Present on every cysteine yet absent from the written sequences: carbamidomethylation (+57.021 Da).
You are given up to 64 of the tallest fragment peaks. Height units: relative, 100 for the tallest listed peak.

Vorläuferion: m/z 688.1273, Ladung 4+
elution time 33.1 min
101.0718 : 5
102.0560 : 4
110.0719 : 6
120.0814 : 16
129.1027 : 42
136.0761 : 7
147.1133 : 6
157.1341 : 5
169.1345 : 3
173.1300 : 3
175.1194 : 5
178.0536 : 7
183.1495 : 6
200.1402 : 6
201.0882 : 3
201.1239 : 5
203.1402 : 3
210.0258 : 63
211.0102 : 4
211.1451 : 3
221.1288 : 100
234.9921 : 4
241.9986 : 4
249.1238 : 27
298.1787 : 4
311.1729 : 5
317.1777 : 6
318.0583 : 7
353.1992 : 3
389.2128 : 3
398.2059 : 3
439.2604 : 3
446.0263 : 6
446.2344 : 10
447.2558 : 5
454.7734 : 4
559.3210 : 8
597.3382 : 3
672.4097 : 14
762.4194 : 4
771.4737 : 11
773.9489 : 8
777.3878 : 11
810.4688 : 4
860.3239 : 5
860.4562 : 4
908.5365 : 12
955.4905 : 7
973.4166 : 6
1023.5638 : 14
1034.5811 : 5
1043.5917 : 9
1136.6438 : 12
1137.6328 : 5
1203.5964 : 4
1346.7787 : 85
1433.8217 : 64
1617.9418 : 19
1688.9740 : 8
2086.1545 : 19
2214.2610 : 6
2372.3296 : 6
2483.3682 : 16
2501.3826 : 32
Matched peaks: 101.07 (imm Q), 102.06 (imm E), 110.07 (imm H), 120.08 (imm F), 129.10 (y1-H2O), 147.11 (y1), 173.13 (internal IS-CO), 183.15 (internal PI-CO), 200.14 (internal AK), 201.12 (internal IS), 211.15 (internal PI), 221.13 (a2), 249.12 (b2), 298.18 (internal ISP), 311.17 (internal PVN), 389.21 (y4), 398.21 (internal PVNS), 446.23 (y5), 454.77 (y9^2), 559.32 (y6), 672.41 (y7), 771.47 (y8), 773.95 (y15^2), 860.46 (b8), 908.54 (y9), 1023.56 (y10), 1034.58 (y21-H2O^2), 1043.59 (y21^2), 1136.64 (y11), 1203.60 (b12), 1346.78 (y13), 1433.82 (y14), 1617.94 (y16), 1688.97 (y17), 2086.15 (y21), 2214.26 (y22), 2372.33 (y24), 2483.37 (y25-H2O), 2501.38 (y25)
Rank 1: TFESAKPVNSAAISPILDHVLLGGGQK - very strong
Error: -0.3 ppm | Organism: Acanthamoeba castellanii

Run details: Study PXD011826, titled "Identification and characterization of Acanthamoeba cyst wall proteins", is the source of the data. Source species: Acanthamoeba castellanii str. Neff. Sample conditions: strain: Neff; material: purified mature cyst walls. The proteins had been digested by trypsin.